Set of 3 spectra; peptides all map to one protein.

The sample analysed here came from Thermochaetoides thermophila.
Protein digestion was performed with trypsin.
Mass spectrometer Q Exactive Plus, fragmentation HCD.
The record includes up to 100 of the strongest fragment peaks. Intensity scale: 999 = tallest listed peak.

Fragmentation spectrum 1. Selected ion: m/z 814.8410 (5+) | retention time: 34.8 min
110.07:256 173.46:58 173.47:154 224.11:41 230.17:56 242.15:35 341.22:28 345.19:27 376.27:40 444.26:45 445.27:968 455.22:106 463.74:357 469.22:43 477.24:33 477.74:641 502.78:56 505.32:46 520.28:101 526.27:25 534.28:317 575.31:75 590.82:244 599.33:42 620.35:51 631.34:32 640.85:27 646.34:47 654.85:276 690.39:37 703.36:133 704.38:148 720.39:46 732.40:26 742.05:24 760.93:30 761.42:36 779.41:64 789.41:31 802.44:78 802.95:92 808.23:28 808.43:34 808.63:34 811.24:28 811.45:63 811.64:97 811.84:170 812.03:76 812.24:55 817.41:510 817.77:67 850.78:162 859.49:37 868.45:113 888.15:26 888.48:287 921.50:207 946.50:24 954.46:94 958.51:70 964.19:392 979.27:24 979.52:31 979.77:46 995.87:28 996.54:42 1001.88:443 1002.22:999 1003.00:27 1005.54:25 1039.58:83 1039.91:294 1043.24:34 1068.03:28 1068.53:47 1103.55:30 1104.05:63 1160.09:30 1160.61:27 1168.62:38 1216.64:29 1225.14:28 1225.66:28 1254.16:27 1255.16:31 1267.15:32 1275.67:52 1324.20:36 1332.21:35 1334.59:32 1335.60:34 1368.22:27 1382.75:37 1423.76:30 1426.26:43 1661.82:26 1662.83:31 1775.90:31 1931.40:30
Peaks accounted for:
| m/z | ion |
|---|---|
| 376.27 | y_1 +K(tmt) |
| 505.32 | y_2 +E |
| 620.35 | y_3 +D |
| 445.27 | y_5(2+) +IR |
| 502.78 | y_6(2+) +D |
| 646.34 | y_9(2+) +SAE |
| 868.45 | y_13(2+) |
| 946.50 | y_14(2+) +R |
| 631.34 | y_14(3+) |
| 779.41 | y_18(3+) |
| 1225.14 | y_19(2+) +L |
| 1275.67 | y_20(2+) +T |
| 850.78 | y_20(3+) |
| 1332.21 | y_21(2+) +L |
| 888.48 | y_21(3+) |
| 921.50 | y_22(3+) +V |
| 964.19 | y_23(3+) +Q |
| 1001.88 | y_24(3+) +L |
| 1039.58 | y_25(3+) +L |
| 345.19 | b_1 +(tmt)-D |
| 444.26 | b_2 +V |
| 575.31 | b_3 +M |
| 703.36 | b_4 +Q |
| 817.41 | b_5 +N |
| 954.46 | b_6 +H |
| 477.74 | b_6(2+) |
| 534.28 | b_7(2+) +L |
| 590.82 | b_8(2+) +L |
| 654.85 | b_9(2+) +Q |
| 704.38 | b_10(2+) +V |
| 760.93 | b_11(2+) +L |
| 811.45 | b_12(2+) +T |
| 1068.03 | y_16-17(2+) |
| 1103.55 | y_17-17(2+) |
| 1160.09 | y_18-17(2+) |
| 1216.64 | y_19-17(2+) |
| 1267.15 | y_20-17(2+) |
| 469.22 | b_6-17(2+) |
| 802.44 | b_12-18(2+) |
| 789.41 | a_5 |
| 811.24 | prec-18(5+) |
| 242.15 | internal LQ |
| 341.22 | internal LQV |
| 110.07 | imm. H |
| 230.17 | intact tag |
| 761.42 | b_11(2+) iso1 |
| 802.95 | b_12-18(2+) iso1 |
| 1002.22 | y_24(3+) iso1 |
| 1039.91 | y_25(3+) iso1 |
| 1068.53 | y_16-17(2+) iso1 |
| 1104.05 | y_17-17(2+) iso1 |
Possible sequences:
- (tmt)-DVMQNHLLQVLTLLAMERPISFSAEDIRDEK(tmt) (confidence 0.99)

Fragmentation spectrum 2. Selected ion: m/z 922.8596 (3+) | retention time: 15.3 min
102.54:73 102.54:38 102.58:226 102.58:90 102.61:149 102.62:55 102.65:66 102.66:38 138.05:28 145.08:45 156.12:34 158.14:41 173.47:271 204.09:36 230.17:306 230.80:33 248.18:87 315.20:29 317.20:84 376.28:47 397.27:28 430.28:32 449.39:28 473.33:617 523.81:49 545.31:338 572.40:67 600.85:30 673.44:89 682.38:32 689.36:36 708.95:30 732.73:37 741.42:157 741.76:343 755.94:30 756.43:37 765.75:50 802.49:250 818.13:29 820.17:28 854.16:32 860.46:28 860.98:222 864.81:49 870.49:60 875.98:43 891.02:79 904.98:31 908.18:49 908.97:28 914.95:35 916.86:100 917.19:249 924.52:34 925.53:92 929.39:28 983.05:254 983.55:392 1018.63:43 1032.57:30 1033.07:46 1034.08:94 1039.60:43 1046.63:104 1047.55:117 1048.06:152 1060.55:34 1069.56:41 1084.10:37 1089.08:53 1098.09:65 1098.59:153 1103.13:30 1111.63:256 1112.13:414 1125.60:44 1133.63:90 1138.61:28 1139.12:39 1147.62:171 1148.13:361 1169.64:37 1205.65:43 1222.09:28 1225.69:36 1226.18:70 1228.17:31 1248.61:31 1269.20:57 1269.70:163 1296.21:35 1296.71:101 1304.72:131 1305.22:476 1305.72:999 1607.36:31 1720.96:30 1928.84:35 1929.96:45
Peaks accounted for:
| m/z | ion |
|---|---|
| 376.28 | y_1 +K(tmt) |
| 473.33 | y_2 +P |
| 572.40 | y_3 +V |
| 673.44 | y_4 +T |
| 802.49 | y_5 +E |
| 1720.96 | y_11 |
| 860.98 | y_11(2+) |
| 1039.60 | y_12(2+) +K(tmt) |
| 1111.63 | y_14(2+) +GS |
| 741.42 | y_14(3+) |
| 1225.69 | y_16(2+) +LD |
| 317.20 | b_1 +(tmt)-S |
| 430.28 | b_2 +L |
| 545.31 | b_3 +D |
| 689.36 | b_5 +GS |
| 523.81 | b_6(2+) +K(tmt) |
| 600.85 | b_8(2+) +PG |
| 682.38 | b_9(2+) +Y |
| 925.53 | b_11(2+) +K(tmt)E |
| 983.05 | b_12(2+) +D |
| 1098.09 | b_14(2+) +ET |
| 1147.62 | b_15(2+) +V |
| 1103.13 | y_14-17(2+) |
| 1089.08 | b_14-18(2+) |
| 916.86 | prec-18(3+) |
| 917.19 | prec-17(3+) |
| 230.17 | intact tag |
| 741.76 | y_14(3+) iso1 |
| 983.55 | b_12(2+) iso1 |
| 1098.59 | b_14(2+) iso1 |
| 1112.13 | y_14(2+) iso1 |
| 1148.13 | b_15(2+) iso1 |
Possible sequences:
- (tmt)-SLDGSK(tmt)PGYK(tmt)EDETVPK(tmt) (confidence 0.99)

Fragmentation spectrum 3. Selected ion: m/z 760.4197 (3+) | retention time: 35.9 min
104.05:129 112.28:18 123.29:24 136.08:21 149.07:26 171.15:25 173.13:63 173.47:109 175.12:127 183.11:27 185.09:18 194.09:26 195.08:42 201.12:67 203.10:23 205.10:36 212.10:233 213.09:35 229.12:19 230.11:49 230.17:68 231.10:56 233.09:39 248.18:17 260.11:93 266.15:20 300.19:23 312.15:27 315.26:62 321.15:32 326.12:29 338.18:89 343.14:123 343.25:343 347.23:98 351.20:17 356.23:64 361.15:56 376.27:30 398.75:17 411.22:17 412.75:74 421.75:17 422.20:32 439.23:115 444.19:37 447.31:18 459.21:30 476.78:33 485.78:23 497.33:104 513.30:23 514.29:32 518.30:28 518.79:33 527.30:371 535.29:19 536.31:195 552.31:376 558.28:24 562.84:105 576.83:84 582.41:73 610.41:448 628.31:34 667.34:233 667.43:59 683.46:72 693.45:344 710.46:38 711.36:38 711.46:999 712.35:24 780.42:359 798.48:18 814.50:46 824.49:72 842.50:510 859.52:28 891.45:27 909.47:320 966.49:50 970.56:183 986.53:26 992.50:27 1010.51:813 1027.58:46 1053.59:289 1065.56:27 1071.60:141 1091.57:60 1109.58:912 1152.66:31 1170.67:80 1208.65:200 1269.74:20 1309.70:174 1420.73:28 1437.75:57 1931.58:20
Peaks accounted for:
| m/z | ion |
|---|---|
| 175.12 | y_1 +R |
| 338.18 | y_2 +Y |
| 439.23 | y_3 +T |
| 552.31 | y_4 +L |
| 667.34 | y_5 +D |
| 780.42 | y_6 +L |
| 909.47 | y_7 +E |
| 1010.51 | y_8 +T |
| 1109.58 | y_9 +V |
| 1208.65 | y_10 +V |
| 1309.70 | y_11 +T |
| 1437.75 | y_12 +Q |
| 343.25 | b_1 +(tmt)-L |
| 497.33 | b_3 +PG |
| 610.41 | b_4 +L |
| 711.46 | b_5 +T |
| 842.50 | b_6 +M |
| 970.56 | b_7 +Q |
| 1071.60 | b_8 +T |
| 1170.67 | b_9 +V |
| 1269.74 | b_10 +V |
| 321.15 | y_2-17 |
| 422.20 | y_3-17 |
| 535.29 | y_4-17 |
| 891.45 | y_7-18 |
| 992.50 | y_8-18 |
| 1091.57 | y_9-18 |
| 1420.73 | y_12-17 |
| 693.45 | b_5-18 |
| 824.49 | b_6-18 |
| 1053.59 | b_8-18 |
| 1152.66 | b_9-18 |
| 315.26 | a_1 |
| 582.41 | a_4 |
| 683.46 | a_5 |
| 814.50 | a_6 |
| 173.13 | internal TV-28 |
| 183.11 | internal TV-18 |
| 201.12 | internal TV |
| 203.10 | internal TE-28 |
| 205.10 | internal TM-28 |
| 212.10 | internal QT-18 |
| 213.09 | internal TE-18 |
| 229.12 | internal LD |
| 230.11 | internal QT |
| 231.10 | internal TE |
| 233.09 | internal TM |
| 260.11 | internal MQ |
| 300.19 | internal TVV |
| 343.14 | internal TMQ-18 |
| 361.15 | internal TMQ |
| 459.21 | internal TELD |
| 628.31 | internal PGLTMQ |
| 104.05 | imm. M |
| 136.08 | imm. Y |
| 230.17 | intact tag |
Possible sequences:
- (tmt)-LPGLTMQTVVTELDLTYR (confidence 0.99)

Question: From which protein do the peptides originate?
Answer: Glucose-6-phosphate 1-dehydrogenase (CTHT_0057650, G0SCL4, Chaetomium thermophilum).

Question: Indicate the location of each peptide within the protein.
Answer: DVMQNHLLQVLTLLAMERPISFSAEDIRDEK (245-275), SLDGSKPGYKEDETVPK (298-314), LPGLTMQTVVTELDLTYR (391-408).

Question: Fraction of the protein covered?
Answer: Covered: 66 of 576 residues = 11%.